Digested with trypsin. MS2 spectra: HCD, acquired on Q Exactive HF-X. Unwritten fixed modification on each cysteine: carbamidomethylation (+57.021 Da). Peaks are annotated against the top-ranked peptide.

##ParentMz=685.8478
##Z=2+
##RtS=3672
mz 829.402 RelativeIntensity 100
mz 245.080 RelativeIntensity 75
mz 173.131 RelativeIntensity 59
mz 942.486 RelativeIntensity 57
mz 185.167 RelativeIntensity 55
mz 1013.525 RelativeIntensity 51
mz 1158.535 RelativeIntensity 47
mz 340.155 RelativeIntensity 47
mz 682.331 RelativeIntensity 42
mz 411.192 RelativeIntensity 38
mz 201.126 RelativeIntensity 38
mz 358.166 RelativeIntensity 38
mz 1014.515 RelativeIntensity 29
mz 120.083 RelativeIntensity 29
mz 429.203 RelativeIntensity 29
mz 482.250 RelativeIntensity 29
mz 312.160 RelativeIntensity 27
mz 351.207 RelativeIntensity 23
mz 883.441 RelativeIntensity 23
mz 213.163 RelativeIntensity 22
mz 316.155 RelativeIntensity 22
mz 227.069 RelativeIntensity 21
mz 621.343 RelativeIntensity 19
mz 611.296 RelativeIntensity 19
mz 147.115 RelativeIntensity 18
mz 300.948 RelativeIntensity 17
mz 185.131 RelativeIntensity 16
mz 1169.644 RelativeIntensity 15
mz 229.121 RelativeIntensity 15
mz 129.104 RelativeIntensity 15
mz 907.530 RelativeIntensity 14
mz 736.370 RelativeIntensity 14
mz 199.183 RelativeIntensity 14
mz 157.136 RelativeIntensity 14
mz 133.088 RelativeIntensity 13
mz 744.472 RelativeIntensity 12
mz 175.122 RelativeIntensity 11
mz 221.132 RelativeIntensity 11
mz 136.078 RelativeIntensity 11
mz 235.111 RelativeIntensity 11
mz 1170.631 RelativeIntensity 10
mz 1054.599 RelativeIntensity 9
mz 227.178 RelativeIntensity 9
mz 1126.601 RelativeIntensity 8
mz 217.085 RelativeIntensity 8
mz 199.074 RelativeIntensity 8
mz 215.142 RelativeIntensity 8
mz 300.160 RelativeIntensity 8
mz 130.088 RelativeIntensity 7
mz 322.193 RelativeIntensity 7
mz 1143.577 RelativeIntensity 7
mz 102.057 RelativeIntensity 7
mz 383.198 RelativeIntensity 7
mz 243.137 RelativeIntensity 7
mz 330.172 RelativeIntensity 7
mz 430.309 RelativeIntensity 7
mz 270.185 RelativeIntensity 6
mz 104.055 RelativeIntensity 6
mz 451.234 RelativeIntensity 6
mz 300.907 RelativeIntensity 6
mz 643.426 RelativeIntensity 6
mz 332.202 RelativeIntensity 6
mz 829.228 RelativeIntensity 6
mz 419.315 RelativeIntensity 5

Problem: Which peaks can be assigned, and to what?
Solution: 147.115 [y1 +K] | 351.207 [y3 +GF] | 482.250 [y4 +M] | 611.296 [y5 +E] | 682.331 [y6 +A] | 829.402 [y7 +F] | 942.486 [y8 +L] | 1013.525 [y9 +A] | 1126.601 [y10 +I] | 245.080 [b2 +ED] | 358.166 [b3 +I] | 429.203 [b4 +A] | 129.104 [y1-H2O] | 130.088 [y1-NH3] | 227.069 [b2-H2O] | 340.155 [b3-H2O] | 411.192 [b4-H2O] | 102.057 [a1] | 217.085 [a2] | 330.172 [a3] | 157.136 [int(IA-CO)] | 185.131 [int(IA)] | 201.126 [int(DI-CO)] | 229.121 [int(DI)] | 300.160 [int(DIA)] | 332.202 [int(ALF)] | 104.055 [immonium M] | 120.083 [immonium F]

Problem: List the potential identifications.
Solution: EDIALFAEMGFK, probability 99%

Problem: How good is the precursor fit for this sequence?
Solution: Calculated m/z 685.8367 implies an error of +16.2 ppm.

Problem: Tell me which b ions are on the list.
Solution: b2, b3 and b4.

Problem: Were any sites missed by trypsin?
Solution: No missed cleavages.